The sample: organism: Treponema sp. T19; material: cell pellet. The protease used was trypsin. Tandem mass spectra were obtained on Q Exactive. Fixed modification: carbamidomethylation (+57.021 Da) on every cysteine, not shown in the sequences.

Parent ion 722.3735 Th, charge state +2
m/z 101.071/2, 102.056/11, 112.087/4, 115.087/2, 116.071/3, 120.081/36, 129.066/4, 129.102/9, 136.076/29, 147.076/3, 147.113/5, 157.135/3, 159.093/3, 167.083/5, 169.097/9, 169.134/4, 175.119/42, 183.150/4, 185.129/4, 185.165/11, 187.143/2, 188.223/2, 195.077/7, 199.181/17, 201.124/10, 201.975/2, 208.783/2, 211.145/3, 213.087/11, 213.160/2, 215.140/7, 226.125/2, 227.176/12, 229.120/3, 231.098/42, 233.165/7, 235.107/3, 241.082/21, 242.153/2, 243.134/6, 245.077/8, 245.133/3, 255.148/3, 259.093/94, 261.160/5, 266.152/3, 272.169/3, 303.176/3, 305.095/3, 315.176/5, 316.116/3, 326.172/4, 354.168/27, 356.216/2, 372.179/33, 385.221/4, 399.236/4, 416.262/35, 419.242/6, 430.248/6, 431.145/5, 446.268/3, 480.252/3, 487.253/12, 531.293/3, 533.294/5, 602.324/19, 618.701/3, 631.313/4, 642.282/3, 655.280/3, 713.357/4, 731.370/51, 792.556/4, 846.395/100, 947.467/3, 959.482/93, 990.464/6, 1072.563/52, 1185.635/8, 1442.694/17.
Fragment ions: Imm-Q at 101.071 | a1 at 102.056 | Imm-R-NH3 at 112.087 | y1 at 175.119 | int(LL-CO) at 199.181 | int(ID-CO) at 201.124 | int(EL-CO) at 215.140 | int(LL) at 227.176 | int(ID) at 229.120 | a2 at 231.098 | b2-H2O at 241.082 | int(LQ) at 242.153 | int(EL) at 243.134 | int(DE) at 245.077 | b2 at 259.093 | y2 at 303.176 | int(DEA) at 316.116 | b3-H2O at 354.168 | int(ELL) at 356.216 | b3 at 372.179 | y3-NH3 at 399.236 | y3 at 416.262 | int(DEAD) at 431.145 | y8^2 at 480.252 | y4 at 531.293 | y5 at 602.324 | precursor-H2O^2 at 713.357 | y6 at 731.370 | y7 at 846.395 | y8 at 959.482 | y9 at 1072.563 | y10 at 1185.635
ID: EELLIDEADLQR (confidence 0.99)
Calculated monoisotopic mass: 1442.7253 Da
Explained intensity: 72%
Source protein: Transcription termination factor Rho (rho, A0AA87NL78)
Residues: 491-502
Order not fixed by the main ion series: none